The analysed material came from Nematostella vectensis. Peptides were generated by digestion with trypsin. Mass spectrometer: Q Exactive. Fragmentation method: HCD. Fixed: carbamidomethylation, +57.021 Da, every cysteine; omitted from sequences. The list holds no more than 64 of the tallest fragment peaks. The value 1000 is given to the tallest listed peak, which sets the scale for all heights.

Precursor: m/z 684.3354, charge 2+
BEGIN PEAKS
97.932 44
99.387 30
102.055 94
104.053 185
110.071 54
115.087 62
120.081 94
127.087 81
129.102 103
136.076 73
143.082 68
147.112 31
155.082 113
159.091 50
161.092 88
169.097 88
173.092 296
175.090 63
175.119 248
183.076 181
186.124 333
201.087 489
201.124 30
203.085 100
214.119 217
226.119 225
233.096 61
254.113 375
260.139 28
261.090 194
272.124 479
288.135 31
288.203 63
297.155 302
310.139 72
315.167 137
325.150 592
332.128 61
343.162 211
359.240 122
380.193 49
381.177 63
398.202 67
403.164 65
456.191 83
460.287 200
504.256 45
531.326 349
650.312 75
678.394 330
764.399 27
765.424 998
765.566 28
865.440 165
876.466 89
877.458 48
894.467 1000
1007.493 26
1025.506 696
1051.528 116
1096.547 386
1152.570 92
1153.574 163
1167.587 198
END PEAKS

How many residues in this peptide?
13 residues.

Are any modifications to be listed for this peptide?
Negative.

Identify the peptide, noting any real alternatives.
- EAAAMESFATALR (confidence 99%)

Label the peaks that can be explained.
102.055 a1+, 104.053 immonium M, 115.087 AA-CO internal, 120.081 immonium F, 143.082 AA internal, 173.092 a2+, 175.090 AM-CO internal, 175.119 y1+, 183.076 b2-H2O+, 201.087 b2+, 203.085 AM internal, 214.119 AAA internal, 233.096 ME-CO internal, 254.113 b3-H2O+, 261.090 ME internal, 272.124 b3+, 288.203 y2+, 315.167 a4+, 325.150 b4-H2O+, 332.128 AME internal, 343.162 b4+, 359.240 y3+, 403.164 AAME internal, 456.191 b5-H2O+, 460.287 y4+, 504.256 y9-H2O++, 531.326 y5+, 678.394 y6+, 765.424 y7+, 894.467 y8+, 1007.493 y9-H2O+, 1025.506 y9+, 1096.547 y10+, 1167.587 y11+

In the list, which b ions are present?
b2, b3 and b4.

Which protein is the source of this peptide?
T-complex protein 1 subunit beta (NEMVEDRAFT_v1g191440, A7SMT1), residues 430 to 442 (other genes whose proteins hold it: 1).

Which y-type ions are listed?
y1, y2, y3, y4, y5, y6, y7, y8, y9, y10 and y11.

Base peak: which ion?
m/z 894.467 is y8+: the last 8 residues (ESFATALR), charge 1+.